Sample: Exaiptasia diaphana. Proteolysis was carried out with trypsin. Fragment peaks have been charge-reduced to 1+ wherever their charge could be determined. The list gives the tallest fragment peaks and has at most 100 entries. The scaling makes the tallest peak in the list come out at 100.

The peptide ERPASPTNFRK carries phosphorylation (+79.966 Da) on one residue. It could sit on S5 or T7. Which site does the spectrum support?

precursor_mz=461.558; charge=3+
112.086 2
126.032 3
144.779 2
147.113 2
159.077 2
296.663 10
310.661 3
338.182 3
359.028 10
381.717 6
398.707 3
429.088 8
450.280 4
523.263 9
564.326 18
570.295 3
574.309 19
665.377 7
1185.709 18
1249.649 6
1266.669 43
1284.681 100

S5 carries the modification: ERPAS(+79.97)PTNFRK. Modification at S5 explains y6 2+ at 381.717 and y5 at 665.377; modification at T7 does not.

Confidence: very strong, 99%
Assigned peaks: 112.09 immonium R-NH3, 147.11 y1, 310.66 b6-H3PO4 2+, 381.72 y6 2+, 450.28 y3, 523.26 b5-H3PO4, 564.33 y4, 665.38 y5